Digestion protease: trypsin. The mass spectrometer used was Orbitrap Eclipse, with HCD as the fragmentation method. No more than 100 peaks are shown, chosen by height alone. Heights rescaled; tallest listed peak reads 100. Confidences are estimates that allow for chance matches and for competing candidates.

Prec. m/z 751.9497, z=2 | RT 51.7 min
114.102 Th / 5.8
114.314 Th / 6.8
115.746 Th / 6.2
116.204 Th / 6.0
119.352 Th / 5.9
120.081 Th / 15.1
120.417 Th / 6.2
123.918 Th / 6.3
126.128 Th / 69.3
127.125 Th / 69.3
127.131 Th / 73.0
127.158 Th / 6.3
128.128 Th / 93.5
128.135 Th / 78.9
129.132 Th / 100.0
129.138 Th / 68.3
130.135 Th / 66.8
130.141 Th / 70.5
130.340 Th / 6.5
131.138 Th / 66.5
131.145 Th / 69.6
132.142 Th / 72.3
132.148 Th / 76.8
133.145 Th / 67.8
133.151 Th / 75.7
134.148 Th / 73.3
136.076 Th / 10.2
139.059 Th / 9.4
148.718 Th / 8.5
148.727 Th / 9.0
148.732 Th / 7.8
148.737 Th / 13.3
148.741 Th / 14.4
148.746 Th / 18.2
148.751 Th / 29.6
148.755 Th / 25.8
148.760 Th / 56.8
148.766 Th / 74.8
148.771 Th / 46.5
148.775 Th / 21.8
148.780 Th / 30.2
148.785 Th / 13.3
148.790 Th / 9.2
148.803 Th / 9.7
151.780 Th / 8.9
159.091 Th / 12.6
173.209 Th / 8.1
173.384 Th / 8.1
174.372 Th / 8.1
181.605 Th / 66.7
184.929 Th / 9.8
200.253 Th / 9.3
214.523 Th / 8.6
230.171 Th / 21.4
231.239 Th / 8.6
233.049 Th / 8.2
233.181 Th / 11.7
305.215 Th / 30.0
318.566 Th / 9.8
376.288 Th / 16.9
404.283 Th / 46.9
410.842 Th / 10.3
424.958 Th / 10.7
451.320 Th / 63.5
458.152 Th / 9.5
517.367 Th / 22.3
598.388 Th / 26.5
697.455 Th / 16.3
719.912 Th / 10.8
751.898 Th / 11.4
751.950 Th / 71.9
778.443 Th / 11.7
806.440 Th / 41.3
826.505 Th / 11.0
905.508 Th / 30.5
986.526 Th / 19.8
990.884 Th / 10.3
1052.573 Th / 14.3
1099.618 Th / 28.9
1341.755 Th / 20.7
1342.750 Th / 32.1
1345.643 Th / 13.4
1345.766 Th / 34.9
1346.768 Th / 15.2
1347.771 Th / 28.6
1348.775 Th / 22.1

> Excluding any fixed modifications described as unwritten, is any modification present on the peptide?
Yes. Modification(s): a TMTpro tag on the N-terminus, carbamidomethylation on C3 and a TMTpro tag on K7.

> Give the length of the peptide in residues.
It contains 7 residues.

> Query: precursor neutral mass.
From (m/z − 1.00728) × 2 we get 1501.885 Da.

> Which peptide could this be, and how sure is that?
* [TMTpro]-VLC[Carbamidomethyl]EVFK[TMTpro], probability 99%

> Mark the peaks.
* 120.08 = imm. F
* 126.13 = reporter ion
* 127.13 = reporter ion
* 127.13 = reporter ion
* 128.13 = reporter ion
* 128.14 = reporter ion
* 129.13 = reporter ion
* 129.14 = reporter ion
* 130.14 = reporter ion
* 130.14 = reporter ion
* 131.14 = reporter ion
* 131.15 = reporter ion
* 132.14 = reporter ion
* 132.15 = reporter ion
* 133.15 = reporter ion
* 133.15 = reporter ion
* 134.15 = reporter ion
* 305.22 = tag ion
* 376.29 = a1
* 404.28 = b1
* 451.32 = y1
* 517.37 = b2
* 598.39 = y2
* 697.46 = y3
* 751.95 = precursor^2+
* 778.44 = a4
* 806.44 = b4
* 826.51 = y4
* 905.51 = b5
* 986.53 = y5
* 1052.57 = b6
* 1099.62 = y6

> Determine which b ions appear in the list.
b1, b2, b4, b5 and b6.

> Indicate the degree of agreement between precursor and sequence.
The calculated value is m/z 751.9485, and the resulting error is +1.6 ppm.